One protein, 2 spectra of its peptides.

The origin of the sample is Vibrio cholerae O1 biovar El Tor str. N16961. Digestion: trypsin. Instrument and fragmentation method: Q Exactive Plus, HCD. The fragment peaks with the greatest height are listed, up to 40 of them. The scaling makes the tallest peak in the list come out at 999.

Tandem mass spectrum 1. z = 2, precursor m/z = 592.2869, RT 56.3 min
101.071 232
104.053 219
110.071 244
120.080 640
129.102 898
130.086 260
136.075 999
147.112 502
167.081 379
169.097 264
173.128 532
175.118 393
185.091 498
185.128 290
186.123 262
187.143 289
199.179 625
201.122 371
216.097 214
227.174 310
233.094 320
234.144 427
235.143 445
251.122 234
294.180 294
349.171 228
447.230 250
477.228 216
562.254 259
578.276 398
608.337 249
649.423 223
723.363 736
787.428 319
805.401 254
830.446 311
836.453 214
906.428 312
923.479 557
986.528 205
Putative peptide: EMSIDNTVFK
Probability correct: 0.99
Fragment matches:
101.071 232 ?
104.053 219 imm M
110.071 244 ?
120.080 640 imm F
129.102 898 y1-H2O
130.086 260 y1-NH3
136.075 999 ?
147.112 502 y1
167.081 379 ?
169.097 264 ?
173.128 532 ?
175.118 393 ?
185.091 498 ?
185.128 290 ?
186.123 262 ?
187.143 289 ?
199.179 625 ?
201.122 371 ?
216.097 214 ?
227.174 310 ?
233.094 320 a2
234.144 427 ?
235.143 445 ?
251.122 234 ?
294.180 294 y2
349.171 228 ?
447.230 250 ?
477.228 216 ?
562.254 259 ?
578.276 398 ?
608.337 249 y5
649.423 223 ?
723.363 736 y6
787.428 319 ?
805.401 254 ?
830.446 311 ?
836.453 214 y7
906.428 312 ?
923.479 557 y8
986.528 205 ?

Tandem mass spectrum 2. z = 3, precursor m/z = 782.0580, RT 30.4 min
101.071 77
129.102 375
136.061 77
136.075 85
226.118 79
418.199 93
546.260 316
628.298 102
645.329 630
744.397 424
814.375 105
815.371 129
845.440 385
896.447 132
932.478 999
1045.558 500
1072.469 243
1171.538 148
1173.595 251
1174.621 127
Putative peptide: KDQQQWSGNVQLSTVVQENR
Probability correct: 0.99
Fragment matches:
101.071 77 imm Q
129.102 375 ?
136.061 77 ?
136.075 85 ?
226.118 79 b2-H2O
418.199 93 y3
546.260 316 y4
628.298 102 b5
645.329 630 y5
744.397 424 y6
814.375 105 b6
815.371 129 ?
845.440 385 y7
896.447 132 ?
932.478 999 y8
1045.558 500 y9
1072.469 243 b9
1171.538 148 b10
1173.595 251 y10
1174.621 127 ?

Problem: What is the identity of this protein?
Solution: Iron-regulated outer membrane virulence protein (irgA, P0C6R0).

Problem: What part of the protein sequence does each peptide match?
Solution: KDQQQWSGNVQLSTVVQENR (163-182), EMSIDNTVFK (313-322).

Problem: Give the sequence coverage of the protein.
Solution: Coverage 5% (30/652 residues).